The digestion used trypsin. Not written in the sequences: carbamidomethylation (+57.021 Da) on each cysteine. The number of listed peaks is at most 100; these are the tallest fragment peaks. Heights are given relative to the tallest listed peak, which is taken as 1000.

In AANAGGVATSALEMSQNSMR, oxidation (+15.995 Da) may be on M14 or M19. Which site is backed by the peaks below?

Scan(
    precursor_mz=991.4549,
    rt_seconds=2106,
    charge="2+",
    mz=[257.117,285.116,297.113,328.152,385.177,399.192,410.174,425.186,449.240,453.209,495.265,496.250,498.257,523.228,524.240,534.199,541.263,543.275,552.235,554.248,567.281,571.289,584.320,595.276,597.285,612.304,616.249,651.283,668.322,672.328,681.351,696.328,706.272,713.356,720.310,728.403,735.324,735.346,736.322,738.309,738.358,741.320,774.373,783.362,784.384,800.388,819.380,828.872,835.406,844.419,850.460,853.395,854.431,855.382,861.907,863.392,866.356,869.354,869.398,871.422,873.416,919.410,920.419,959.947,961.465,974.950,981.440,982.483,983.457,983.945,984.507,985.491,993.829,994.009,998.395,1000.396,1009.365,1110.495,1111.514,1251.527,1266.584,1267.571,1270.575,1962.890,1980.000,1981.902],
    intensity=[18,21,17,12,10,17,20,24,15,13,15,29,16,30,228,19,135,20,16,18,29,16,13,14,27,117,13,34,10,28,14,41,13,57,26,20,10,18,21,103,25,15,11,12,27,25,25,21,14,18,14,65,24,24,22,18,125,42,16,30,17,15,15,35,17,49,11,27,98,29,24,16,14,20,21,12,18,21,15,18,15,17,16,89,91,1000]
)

M19 fits y4 at 523.228, y5 at 651.283 and y6 at 738.309; the alternative, M14, fails to. Answer: M19 (AANAGGVATSALEMSQNSM(+15.99)R).

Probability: 99%
Annotation:
- 385.18: b5
- 425.19: b6-NH3
- 523.23: y4
- 524.24: b7-NH3
- 541.26: b7
- 595.28: b8-NH3
- 612.30: b8
- 651.28: y5
- 696.33: b9-NH3
- 713.36: b9
- 720.31: y6-H2O
- 738.31: y6
- 783.36: b10-NH3
- 800.39: b10
- 819.38: y16-NH3++
- 853.40: b11-H2O
- 863.39: y17++
- 869.35: y7
- 871.42: b11
- 920.42: y18++
- 984.51: b12
- 998.40: y8
- 1251.53: y11-H2O
- 1981.90: precursor